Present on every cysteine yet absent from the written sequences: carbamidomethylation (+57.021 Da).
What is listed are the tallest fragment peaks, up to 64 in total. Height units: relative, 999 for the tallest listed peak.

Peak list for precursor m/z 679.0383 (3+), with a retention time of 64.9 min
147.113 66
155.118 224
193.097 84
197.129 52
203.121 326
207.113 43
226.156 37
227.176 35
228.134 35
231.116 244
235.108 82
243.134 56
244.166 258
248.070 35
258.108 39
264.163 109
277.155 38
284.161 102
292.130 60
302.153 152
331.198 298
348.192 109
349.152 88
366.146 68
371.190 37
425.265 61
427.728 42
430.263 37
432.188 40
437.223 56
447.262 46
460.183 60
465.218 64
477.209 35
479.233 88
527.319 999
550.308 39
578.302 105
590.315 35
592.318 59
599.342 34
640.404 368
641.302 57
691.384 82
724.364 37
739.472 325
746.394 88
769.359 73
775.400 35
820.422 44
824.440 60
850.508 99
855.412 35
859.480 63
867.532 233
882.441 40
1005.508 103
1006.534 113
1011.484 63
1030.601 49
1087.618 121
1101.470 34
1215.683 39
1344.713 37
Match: VMAYLLEQGYQVIPVSPK
P(correct): 0.99
Elemental formula: C95H151N21O26S
Explained intensity: 80%
Cleavages seen: 16 of 17
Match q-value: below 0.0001
Protein match: CoA-binding protein (GPY51_00210, A0A6L9JLS7)
Position in protein: 32-49
Organism: Photorhabdus laumondii
Ion assignments:
* 527.319 = y5
* 640.404 = y6
* 203.121 = a2
* 739.472 = y7
* 331.198 = y3
* 244.166 = y2
* 231.116 = b2
* 867.532 = y8
* 302.153 = b3
* 1087.618 = y10
* 348.192 = internal AYL
* 264.163 = y5^2+
* 578.302 = b5
* 1005.508 = b9
* 284.161 = internal PVS
* 850.508 = y8-NH3
* 479.233 = internal MAYL
* 349.152 = internal QGY
* 235.108 = internal AY
* 691.384 = b6
* 366.146 = internal MAY
* 147.113 = y1
* 465.218 = b4
* 425.265 = y8-H2O^2+
* 292.130 = internal YQ
* 243.134 = internal LE
* 437.223 = a4
* 197.129 = internal PV
* 1030.601 = y9
* 820.422 = b7
* 207.113 = internal AY-CO
* 258.108 = internal EQ
* 1215.683 = y11
* 550.308 = a5
* 277.155 = internal YL
* 1344.713 = y12
* 226.156 = y2-H2O
* 371.190 = internal LEQ
* 430.263 = y4
* 477.209 = internal QGYQ
* 227.176 = internal LL
* 228.134 = internal QV
* 599.342 = y11-H2O^2+

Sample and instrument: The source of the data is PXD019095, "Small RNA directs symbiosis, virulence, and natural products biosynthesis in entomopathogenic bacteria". This sample is of Photorhabdus laumondii origin. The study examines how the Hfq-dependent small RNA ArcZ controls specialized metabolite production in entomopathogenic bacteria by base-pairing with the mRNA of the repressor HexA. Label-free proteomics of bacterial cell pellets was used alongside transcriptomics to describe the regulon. Cleavage enzyme: trypsin. For these measurements the instrument was Q Exactive.